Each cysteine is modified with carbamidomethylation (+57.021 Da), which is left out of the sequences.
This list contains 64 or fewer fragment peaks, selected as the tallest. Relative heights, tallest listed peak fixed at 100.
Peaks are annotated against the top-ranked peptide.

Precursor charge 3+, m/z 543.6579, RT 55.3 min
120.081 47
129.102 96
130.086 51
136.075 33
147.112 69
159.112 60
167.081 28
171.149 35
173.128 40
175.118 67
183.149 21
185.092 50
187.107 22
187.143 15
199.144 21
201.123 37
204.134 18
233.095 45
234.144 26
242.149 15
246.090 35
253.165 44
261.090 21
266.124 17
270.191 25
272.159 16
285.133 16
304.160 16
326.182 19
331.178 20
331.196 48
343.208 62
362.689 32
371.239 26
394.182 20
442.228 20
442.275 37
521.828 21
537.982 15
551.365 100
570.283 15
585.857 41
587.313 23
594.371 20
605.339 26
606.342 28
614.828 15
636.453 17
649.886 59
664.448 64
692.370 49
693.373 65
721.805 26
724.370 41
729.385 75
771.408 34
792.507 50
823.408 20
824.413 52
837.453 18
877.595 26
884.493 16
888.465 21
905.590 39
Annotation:
  147.112 y1 +K
  234.144 y2 +S
  331.196 y3 +P
  587.313 y5 +QQ
  724.370 y6 +H
  362.689 y6^2
  837.453 y7 +L
  270.191 b2 +LR
  551.365 b5 +PIA
  664.448 b6 +I
  792.507 b7 +Q
  905.590 b8 +L
  521.828 b9^2 +H
  585.857 b10^2 +Q
  649.886 b11^2 +Q
  129.102 y1-H2O
  130.086 y1-NH3
  442.228 y4-NH3
  570.283 y5-NH3
  253.165 b2-NH3
  175.118 b3-H2O^2
  636.453 a6
  877.595 a8
  537.982 prec-NH3^3
  394.182 int. HQQ
Best hit: LRPIAIQLHQQPSK, confident, 99%
Chemical formula: C73H125N23O19
Mass error: -0.2 ppm
Bonds covered: 10 of 13
Species: Sparus aurata
Likely also present: EMMSYVPAR/2 at m/z 542.25, with b2 261.090, y3 343.208, y4 442.275, y5 605.339, y6 692.370, y7 823.408

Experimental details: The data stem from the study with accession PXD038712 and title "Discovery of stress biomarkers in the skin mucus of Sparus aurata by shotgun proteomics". The sample was obtained from Sparus aurata. Sample conditions: material: skin mucus; treatment: hypoxia. Digestion protease: trypsin. The mass spectrometer used for acquisition was Q Exactive.